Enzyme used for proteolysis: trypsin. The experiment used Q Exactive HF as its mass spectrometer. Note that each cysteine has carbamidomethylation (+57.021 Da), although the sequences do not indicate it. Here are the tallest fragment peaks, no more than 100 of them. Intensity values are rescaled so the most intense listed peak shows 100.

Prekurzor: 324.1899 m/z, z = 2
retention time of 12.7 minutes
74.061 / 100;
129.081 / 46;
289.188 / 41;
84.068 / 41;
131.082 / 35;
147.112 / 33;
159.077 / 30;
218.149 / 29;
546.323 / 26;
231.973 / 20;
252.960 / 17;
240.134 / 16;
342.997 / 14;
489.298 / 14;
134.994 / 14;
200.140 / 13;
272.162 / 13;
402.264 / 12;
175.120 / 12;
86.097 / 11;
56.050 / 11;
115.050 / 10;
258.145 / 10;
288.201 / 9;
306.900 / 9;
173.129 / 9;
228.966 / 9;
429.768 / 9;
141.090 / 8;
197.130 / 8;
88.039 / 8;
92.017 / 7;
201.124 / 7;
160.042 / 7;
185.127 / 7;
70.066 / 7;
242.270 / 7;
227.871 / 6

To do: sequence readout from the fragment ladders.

The 2+ precursor at m/z 324.1899 corresponds to a neutral mass of 646.365 Da.

y series (read from the C-terminus; start 19.018, water plus a proton):
y1 147.112: +128.094 = K
y2 218.149: +71.037 = A
y3 289.188: +71.039 = A
y4 402.264: +113.076 = L/I
y5 489.298: +87.034 = S
y6 546.323: +57.025 = G
The gap from the last y ion to the whole peptide (MH+) is 101.05, which corresponds to T

Match: TGSLAAK, calculated mass 646.365 Da. The ladders do not distinguish L from I.

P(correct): 99%
Annotated peaks:
mz,ion
147.112,y1
218.149,y2
289.188,y3
402.264,y4
489.298,y5
546.323,y6
159.077,b2
200.140,y2-H2O
201.124,y2-NH3
272.162,y3-NH3
74.061,a1
131.082,a2
185.127,int(LA)
240.134,int(GSL-H2O)
258.145,int(GSL)
86.097,Imm-L/I